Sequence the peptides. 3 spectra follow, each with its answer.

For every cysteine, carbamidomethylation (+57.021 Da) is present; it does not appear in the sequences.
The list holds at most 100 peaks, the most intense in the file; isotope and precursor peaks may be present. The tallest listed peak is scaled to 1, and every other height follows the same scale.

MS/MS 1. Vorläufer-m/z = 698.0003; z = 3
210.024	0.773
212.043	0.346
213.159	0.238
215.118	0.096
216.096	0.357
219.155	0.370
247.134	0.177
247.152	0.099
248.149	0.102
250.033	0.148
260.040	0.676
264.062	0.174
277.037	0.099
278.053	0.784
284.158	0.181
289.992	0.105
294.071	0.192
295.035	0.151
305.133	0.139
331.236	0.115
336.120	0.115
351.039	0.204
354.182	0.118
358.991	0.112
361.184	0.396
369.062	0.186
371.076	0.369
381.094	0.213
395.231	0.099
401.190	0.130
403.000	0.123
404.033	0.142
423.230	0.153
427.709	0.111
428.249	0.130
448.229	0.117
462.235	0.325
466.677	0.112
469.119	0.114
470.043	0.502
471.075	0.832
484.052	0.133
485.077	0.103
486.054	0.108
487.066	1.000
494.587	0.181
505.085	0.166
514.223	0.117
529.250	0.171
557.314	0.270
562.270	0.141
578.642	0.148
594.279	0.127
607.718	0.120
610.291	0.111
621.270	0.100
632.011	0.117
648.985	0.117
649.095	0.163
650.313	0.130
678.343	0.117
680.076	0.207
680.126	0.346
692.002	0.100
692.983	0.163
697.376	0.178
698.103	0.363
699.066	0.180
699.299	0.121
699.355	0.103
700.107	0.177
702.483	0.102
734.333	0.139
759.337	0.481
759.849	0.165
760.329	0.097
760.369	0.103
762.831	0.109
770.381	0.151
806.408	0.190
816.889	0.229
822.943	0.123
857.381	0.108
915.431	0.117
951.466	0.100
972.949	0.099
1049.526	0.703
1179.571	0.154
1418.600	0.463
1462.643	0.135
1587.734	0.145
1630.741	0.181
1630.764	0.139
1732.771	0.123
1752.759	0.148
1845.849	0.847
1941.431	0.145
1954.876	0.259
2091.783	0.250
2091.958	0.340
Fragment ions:
770.38	y6+
1418.60	y11+
759.34	y12++
1630.76	y13+
1845.85	y15+
972.95	y16++
361.18	b3+
462.24	b4+
621.27	y10-NH3++
557.31	b5-H2O+
692.00	precursor-H2O+++
Leading candidate: FVNTLVCMDELTHDELR 99%

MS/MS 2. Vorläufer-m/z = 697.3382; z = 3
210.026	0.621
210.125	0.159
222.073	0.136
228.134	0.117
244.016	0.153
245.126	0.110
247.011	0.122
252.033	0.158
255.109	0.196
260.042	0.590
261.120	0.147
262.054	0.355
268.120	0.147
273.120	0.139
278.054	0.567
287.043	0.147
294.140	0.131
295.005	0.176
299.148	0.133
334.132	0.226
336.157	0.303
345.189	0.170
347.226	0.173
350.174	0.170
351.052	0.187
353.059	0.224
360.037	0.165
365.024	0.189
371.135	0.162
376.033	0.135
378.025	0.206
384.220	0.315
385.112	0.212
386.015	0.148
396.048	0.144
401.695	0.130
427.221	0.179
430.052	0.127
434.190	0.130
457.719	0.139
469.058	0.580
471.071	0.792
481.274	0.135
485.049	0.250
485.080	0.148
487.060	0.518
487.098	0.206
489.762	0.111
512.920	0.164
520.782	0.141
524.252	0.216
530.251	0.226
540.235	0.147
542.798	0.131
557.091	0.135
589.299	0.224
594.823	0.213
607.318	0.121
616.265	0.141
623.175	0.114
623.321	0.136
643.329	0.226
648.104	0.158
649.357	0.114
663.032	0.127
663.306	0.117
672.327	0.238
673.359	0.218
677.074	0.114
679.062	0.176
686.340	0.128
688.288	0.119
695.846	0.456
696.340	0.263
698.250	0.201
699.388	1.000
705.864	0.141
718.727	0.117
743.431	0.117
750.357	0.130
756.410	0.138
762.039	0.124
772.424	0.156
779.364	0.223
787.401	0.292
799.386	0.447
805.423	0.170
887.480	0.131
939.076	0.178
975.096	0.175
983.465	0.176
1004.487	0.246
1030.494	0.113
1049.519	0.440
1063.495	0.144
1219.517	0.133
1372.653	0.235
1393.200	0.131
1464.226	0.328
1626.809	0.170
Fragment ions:
347.23	y3+
673.36	y5+
787.40	y6+
799.39	b7+
540.24	b5-H2O+
Leading candidate: LAEEDIQVEEFNYYVTK 90%

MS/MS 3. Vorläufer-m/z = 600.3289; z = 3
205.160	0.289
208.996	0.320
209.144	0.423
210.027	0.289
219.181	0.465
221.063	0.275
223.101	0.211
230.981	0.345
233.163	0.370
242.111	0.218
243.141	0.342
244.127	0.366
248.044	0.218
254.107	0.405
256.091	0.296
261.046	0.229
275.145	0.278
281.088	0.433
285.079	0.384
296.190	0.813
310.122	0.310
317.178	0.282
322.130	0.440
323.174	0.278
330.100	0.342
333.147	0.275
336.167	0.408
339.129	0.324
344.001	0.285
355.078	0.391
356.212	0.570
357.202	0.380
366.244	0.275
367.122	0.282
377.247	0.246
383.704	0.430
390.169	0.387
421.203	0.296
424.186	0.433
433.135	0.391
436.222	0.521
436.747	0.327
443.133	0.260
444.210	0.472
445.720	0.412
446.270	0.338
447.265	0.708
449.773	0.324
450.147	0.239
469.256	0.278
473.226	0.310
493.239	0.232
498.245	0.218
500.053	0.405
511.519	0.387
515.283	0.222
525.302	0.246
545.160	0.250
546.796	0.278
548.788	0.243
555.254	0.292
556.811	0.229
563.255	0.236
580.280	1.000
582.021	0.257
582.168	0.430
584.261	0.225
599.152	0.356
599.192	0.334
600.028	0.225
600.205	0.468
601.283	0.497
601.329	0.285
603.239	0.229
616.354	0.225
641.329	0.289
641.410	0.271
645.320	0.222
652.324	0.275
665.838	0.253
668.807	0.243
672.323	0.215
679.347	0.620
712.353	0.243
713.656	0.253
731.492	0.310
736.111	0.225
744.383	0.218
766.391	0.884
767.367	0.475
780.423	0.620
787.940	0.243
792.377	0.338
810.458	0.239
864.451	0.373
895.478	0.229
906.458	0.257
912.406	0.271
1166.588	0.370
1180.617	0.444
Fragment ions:
493.24	y4+
580.28	y5+
679.35	y6+
906.46	y9+
780.42	b7+
563.26	y5-NH3+
Leading candidate: LNLDPNLLAGVVSQAM(ox)K 90%

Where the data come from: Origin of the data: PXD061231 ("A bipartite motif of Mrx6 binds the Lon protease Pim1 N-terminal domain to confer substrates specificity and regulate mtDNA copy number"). Organism: Saccharomyces cerevisiae. Protein digestion was performed with trypsin. Instrument: impact II. Fragment peaks have been charge-reduced to 1+ wherever their charge could be determined.